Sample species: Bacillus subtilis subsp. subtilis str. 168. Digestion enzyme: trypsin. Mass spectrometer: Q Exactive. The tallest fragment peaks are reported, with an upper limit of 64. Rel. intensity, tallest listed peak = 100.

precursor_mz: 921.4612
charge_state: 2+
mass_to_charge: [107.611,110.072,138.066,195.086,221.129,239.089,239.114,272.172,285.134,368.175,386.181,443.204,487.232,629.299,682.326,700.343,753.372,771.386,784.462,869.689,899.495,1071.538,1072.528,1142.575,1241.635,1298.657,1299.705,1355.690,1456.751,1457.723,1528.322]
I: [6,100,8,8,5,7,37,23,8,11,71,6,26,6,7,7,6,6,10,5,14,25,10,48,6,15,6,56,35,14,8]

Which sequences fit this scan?
TFHTGGVAGDDITQGLPR, firm, 99%

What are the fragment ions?
m/z 110.072: imm. H
m/z 221.129: a2
m/z 239.114: int. HT
m/z 272.172: y2
m/z 285.134: int. FH
m/z 368.175: b3-H2O
m/z 386.181: b3
m/z 443.204: int. FHTG
m/z 487.232: b4
m/z 682.326: b7-H2O
m/z 700.343: b7
m/z 753.372: b8-H2O
m/z 771.386: b8
m/z 784.462: y7
m/z 899.495: y8
m/z 1071.538: y10
m/z 1142.575: y11
m/z 1241.635: y12
m/z 1298.657: y13
m/z 1355.690: y14
m/z 1456.751: y15

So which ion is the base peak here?
The peak at m/z 110.072 belongs to imm. H, i.e. the immonium ion of histidine.

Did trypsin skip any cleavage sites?
None were missed.

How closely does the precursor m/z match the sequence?
The computed m/z is 921.4607; the error is therefore +0.6 ppm.